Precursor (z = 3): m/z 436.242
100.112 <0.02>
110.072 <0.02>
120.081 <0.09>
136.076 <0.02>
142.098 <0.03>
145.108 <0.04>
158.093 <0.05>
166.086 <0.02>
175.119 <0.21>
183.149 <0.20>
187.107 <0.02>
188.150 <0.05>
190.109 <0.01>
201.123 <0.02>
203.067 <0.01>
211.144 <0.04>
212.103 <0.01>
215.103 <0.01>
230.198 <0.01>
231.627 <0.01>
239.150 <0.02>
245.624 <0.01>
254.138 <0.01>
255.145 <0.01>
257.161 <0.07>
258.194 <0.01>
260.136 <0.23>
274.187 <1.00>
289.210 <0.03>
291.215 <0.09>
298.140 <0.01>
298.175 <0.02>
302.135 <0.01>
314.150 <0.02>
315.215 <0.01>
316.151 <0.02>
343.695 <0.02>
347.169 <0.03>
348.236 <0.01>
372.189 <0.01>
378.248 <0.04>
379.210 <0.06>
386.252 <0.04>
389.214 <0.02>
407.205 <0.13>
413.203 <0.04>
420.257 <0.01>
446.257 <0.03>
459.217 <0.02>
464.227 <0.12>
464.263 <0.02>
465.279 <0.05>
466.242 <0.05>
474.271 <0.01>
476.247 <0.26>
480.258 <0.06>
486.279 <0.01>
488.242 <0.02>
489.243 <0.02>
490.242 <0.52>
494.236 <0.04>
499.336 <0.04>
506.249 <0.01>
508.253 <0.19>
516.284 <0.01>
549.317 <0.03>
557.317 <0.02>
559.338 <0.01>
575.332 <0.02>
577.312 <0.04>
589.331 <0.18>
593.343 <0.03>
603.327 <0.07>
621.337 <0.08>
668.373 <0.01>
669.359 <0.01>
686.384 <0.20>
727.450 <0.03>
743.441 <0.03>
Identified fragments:
175.119 → y1 +R
274.187 → y2 +V
389.214 → y3 +D
476.247 → y4 +S
589.331 → y5 +I
686.384 → y6 +P
343.695 → y6 2+
260.136 → b1 +(itraq4)-D
407.205 → b2 +F
508.253 → b3 +T
621.337 → b4 +L
158.093 → y1-NH3
257.161 → y2-NH3
372.189 → y3-NH3
459.217 → y4-NH3
668.373 → y6-H2O
669.359 → y6-NH3
490.242 → b3-H2O
603.327 → b4-H2O
379.210 → a2
480.258 → a3
593.343 → a4
183.149 → internal-LP-CO
187.107 → internal-DV-CO
201.123 → internal-IS
203.067 → internal-SD
211.144 → internal-LP
215.103 → internal-DV
298.140 → internal-ISD-H2O
298.175 → internal-PIS
302.135 → internal-SDV
316.151 → internal-ISD
413.203 → internal-PISD
120.081 → imm F
145.108 → tag ion
Best candidate: (itraq4)-DFTLPISDVR, 99%
Mods: an iTRAQ 4-plex tag on the N-terminus | Theoretical neutral mass: 1305.7051 Da | Bond coverage: 9 of 9 | Organism: Mus musculus | Precursor neutral mass: 1305.704 Da

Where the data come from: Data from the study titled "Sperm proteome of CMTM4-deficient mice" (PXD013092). The sample was sourced from Mus musculus. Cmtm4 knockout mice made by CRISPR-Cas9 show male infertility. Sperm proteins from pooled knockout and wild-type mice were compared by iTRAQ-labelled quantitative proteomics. The sample: material: sperm; itraq mix: Cmtm4 knockout and wild type. Digestion: trypsin. Source instrument: Q Exactive.